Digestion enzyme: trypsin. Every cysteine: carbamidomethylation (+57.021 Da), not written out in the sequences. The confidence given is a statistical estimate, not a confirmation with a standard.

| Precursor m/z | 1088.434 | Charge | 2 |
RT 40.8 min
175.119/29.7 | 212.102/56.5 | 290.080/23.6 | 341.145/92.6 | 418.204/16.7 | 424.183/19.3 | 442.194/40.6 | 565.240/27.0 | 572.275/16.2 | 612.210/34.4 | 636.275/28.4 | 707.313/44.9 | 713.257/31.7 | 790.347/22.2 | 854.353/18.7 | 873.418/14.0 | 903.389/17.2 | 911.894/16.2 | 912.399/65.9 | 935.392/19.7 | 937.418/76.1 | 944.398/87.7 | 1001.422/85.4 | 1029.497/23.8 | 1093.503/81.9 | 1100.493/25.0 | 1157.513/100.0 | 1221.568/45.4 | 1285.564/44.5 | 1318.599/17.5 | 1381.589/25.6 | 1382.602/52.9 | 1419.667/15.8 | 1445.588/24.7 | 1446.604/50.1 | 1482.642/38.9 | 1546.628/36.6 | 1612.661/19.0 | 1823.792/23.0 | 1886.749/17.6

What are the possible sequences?
1) ECPNETCGAGVFM(ox)AAM(ox)QDR: 0.99

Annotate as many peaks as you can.
175.119 -> y1, 290.080 -> b2, 341.145 -> int(PNE), 418.204 -> y3, 442.194 -> int(PNET), 565.240 -> y4, 572.275 -> y5-CH4SO, 612.210 -> b5-H2O, 636.275 -> y5, 707.313 -> y6, 713.257 -> b6-H2O, 790.347 -> y7-CH4SO, 854.353 -> y7, 935.392 -> y17-NH3++, 937.418 -> y8-CH4SO, 1001.422 -> y8, 1093.503 -> y10-CH4SO, 1100.493 -> y9, 1157.513 -> y10, 1221.568 -> y12-CH4SO, 1285.564 -> y12, 1381.589 -> y13-CH4SO, 1445.588 -> y13, 1482.642 -> y14-CH4SO, 1546.628 -> y14, 1886.749 -> b17

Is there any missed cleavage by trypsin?
There are none.